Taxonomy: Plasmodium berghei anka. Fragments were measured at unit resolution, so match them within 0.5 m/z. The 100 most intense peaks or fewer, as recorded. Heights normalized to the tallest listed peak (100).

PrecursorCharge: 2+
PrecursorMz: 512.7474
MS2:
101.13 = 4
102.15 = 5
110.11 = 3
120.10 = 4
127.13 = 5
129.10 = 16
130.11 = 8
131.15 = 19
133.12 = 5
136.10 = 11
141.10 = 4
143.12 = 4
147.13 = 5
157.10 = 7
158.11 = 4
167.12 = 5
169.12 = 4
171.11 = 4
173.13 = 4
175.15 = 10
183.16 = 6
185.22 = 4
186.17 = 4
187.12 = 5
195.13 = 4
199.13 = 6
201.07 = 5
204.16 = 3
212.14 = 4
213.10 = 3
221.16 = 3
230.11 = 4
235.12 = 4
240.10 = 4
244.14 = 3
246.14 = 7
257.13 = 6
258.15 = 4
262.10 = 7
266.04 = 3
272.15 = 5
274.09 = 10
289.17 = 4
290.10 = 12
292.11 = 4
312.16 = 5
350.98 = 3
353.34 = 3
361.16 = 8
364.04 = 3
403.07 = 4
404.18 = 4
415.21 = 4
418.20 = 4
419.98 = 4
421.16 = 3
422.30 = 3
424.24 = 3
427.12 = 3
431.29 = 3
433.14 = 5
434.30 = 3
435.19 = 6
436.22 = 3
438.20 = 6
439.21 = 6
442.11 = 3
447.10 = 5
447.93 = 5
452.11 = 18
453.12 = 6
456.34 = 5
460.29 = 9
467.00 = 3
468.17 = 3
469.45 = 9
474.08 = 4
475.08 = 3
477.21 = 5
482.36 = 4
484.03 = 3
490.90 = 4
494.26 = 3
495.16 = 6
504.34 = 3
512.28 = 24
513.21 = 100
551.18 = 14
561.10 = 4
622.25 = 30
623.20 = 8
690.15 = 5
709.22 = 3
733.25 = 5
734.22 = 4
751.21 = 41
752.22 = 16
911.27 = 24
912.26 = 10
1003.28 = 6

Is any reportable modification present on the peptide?
Yes. Modification list: carbamidomethylation on C2.

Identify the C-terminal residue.
Arginine, i.e. R.

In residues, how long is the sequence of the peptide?
Residue count: 8.

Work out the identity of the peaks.
175.15 y1 | 274.09 b2 | 289.17 y2 | 403.07 b3 | 452.11 y3 | 453.12 y3 iso1 | 474.08 b4 | 551.18 y4 | 622.25 y5 | 623.20 y5 iso1 | 733.25 y6-H2O | 751.21 y6 | 752.22 y6 iso1 | 911.27 y7 | 912.26 y7 iso1

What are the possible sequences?
1. IC[Carbamidomethyl]EAVYNR (almost certain)

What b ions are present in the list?
b2, b3 and b4.